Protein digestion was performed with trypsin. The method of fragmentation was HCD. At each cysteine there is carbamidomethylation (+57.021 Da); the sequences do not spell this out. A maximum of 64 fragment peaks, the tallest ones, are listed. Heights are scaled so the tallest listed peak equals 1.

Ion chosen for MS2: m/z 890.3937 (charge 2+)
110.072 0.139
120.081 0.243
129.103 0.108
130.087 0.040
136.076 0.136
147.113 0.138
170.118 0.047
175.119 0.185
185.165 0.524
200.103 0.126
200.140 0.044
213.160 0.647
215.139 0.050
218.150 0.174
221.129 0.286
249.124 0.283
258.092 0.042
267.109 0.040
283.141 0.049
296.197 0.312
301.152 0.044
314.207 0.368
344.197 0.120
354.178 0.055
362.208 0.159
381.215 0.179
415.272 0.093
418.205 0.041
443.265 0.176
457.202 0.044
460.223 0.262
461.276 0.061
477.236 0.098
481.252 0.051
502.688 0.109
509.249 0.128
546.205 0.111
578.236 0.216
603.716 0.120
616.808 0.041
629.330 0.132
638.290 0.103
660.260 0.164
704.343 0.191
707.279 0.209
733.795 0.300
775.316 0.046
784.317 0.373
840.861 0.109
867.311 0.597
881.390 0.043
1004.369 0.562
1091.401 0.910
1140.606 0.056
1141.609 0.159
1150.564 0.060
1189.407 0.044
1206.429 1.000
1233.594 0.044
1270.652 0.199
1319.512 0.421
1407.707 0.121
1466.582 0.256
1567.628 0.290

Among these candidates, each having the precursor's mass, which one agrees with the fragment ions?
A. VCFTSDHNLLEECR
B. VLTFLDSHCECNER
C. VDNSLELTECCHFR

B
How many b and y ions match? 2 for A, 21 for B and 2 for C.

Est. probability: 99%
Fragment annotation: [(175.119, "y1"), (418.205, "y3"), (578.236, "y4"), (707.279, "y5"), (867.311, "y6"), (1004.369, "y7"), (502.688, "y7^2+"), (1091.401, "y8"), (546.205, "y8^2+"), (1206.429, "y9"), (603.716, "y9^2+"), (1319.512, "y10"), (660.260, "y10^2+"), (1466.582, "y11"), (733.795, "y11^2+"), (1567.628, "y12"), (784.317, "y12^2+"), (840.861, "y13^2+"), (213.160, "b2"), (314.207, "b3"), (461.276, "b4"), (1189.407, "y9-NH3"), (775.316, "y12-H2O^2+"), (296.197, "b3-H2O"), (443.265, "b4-H2O"), (185.165, "a2"), (881.390, "precursor-H2O^2+"), (215.139, "internal-LT"), (221.129, "internal-TF-CO"), (249.124, "internal-TF"), (344.197, "internal-LTF-H2O"), (362.208, "internal-LTF"), (477.236, "internal-TFLD"), (110.072, "immonium H"), (120.081, "immonium F")]